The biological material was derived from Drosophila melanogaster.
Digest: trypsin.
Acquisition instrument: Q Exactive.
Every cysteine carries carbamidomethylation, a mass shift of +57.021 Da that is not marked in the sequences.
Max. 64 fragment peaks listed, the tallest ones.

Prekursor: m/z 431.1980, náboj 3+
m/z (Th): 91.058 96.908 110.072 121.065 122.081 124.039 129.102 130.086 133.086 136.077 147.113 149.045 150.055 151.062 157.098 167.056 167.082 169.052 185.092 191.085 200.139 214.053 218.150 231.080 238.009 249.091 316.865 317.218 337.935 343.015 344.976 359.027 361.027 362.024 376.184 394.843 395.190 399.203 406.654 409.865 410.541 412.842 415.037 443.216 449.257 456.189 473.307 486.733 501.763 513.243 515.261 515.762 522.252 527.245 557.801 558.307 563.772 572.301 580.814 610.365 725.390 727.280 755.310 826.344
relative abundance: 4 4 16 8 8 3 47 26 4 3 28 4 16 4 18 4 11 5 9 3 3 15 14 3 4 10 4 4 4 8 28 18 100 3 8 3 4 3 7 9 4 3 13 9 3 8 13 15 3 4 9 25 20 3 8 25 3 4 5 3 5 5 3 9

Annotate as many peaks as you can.
147.113	y1
218.150	y2
317.218	y3
473.307	y5
610.365	y6
725.390	y7
443.216	y8 2+
486.733	y9 2+
522.252	y10 2+
249.091	b2
129.102	y1-H2O
130.086	y1-NH3
200.139	y2-H2O
513.243	y10-H2O 2+
185.092	b2-CH4SO
231.080	b2-H2O
409.865	parent-CH4SO 3+
110.072	imm(H)

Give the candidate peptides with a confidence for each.
TM[+15.9949]ASCDHGVVAK, 99%

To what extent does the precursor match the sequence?
The calculated m/z equals 431.1972; accordingly, the error equals +1.9 ppm.

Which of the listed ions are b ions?
b2.

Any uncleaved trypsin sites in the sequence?
None.